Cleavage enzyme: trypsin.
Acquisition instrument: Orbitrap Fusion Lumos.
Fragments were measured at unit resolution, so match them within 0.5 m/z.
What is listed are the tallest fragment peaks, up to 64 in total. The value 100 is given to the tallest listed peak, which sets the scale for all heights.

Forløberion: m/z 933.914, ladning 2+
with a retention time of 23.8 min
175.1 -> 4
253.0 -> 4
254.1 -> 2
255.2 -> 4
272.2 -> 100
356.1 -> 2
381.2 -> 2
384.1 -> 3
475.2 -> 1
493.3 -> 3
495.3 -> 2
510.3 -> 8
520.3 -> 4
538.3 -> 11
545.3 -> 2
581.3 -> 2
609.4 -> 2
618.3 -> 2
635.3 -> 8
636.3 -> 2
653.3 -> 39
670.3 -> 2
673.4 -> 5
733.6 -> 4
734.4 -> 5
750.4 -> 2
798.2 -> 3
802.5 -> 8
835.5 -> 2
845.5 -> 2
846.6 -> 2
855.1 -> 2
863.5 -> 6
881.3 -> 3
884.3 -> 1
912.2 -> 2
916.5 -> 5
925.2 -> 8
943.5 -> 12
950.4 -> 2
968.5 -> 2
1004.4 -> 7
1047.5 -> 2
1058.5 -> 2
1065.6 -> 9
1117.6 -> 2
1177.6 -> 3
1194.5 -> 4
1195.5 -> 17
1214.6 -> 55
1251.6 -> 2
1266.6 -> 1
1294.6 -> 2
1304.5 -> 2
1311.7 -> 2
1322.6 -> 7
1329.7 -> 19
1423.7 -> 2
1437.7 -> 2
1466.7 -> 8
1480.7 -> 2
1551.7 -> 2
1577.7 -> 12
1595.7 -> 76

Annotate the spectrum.
175.1 y1 +R, 272.2 y2 +P, 545.3 y5 +TGD, 673.4 y7 +GA, 802.5 y8 +E, 1004.4 y10 +SD, 1214.6 y12 +PL, 1329.7 y13 +D, 1466.7 y14 +H, 538.3 b6, 653.3 b7 +D, 750.4 b8 +P, 863.5 b9 +L, 950.4 b10 +S, 1065.6 b11 +D, 1194.5 b12 +E, 1251.6 b13 +G, 1322.6 b14 +A, 1423.7 b15 +T, 1480.7 b16 +G, 1595.7 b17 +D, 384.1 b5-NH3, 520.3 b6-H2O, 635.3 b7-H2O, 845.5 b9-H2O, 1047.5 b11-H2O, 1177.6 b12-NH3, 1304.5 b14-H2O, 510.3 a6, 1577.7 b17-H2O or y16-NH3, 925.2 precursor-H2O^2+

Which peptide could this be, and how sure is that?
TGNGAHDPLSDEGATGDPR (prob. 0.99)

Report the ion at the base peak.
Identity of m/z 272.2: y2 - the last 2 residues (PR), charge 1+.

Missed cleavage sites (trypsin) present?
The peptide contains none.

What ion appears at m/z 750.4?
The signal at m/z 750.4 corresponds to b8, namely the first 8 residues (TGNGAHDP), charge 1+.

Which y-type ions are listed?
y1, y2, y5, y7, y8, y10, y12, y13 and y14.